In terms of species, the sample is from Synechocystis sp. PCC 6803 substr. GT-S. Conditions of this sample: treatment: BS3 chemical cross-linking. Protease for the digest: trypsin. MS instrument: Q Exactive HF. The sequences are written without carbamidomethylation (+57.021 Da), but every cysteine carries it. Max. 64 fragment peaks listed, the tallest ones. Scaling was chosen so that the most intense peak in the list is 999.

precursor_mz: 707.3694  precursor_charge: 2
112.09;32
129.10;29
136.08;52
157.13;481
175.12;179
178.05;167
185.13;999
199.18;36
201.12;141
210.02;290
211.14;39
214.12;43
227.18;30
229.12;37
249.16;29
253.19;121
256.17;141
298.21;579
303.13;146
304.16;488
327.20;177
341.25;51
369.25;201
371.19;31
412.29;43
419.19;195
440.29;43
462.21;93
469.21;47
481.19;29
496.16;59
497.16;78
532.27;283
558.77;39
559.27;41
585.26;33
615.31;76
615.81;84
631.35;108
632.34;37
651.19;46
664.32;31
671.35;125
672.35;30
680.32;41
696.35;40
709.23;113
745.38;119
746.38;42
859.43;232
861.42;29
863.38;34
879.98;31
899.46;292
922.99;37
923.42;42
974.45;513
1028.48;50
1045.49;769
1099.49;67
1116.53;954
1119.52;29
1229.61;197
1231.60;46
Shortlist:
  ALIAADNNVLDER (0.99)
Elemental formula: C59H100N18O22
Precursor mass error: -1.2 ppm
Bond coverage: 11 of 12
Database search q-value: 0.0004
Protein's organism: Synechocystis sp.
Precursor neutral mass: 1412.724 Da
What each peak is: 175.12 y(1), 304.16 y(2), 419.19 y(3), 532.27 y(4), 631.35 y(5), 745.38 y(6), 859.43 y(7), 974.45 y(8), 1045.49 y(9), 1116.53 y(10), 558.77 y(10)++, 1229.61 y(11), 615.31 y(11)++, 185.13 b(2), 298.21 b(3), 369.25 b(4), 440.29 b(5), 1099.49 y(10)-NH3, 157.13 a(2), 341.25 a(4), 412.29 a(5), 199.18 int(LI-CO), 201.12 int(LD-CO), 214.12 int(NV), 227.18 int(LI), 229.12 int(LD), 256.17 int(IAA), 327.20 int(NVL), 371.19 int(IAAD), 112.09 imm(R-NH3), 559.27 y(10)++ 13C, 615.81 y(11)++ 13C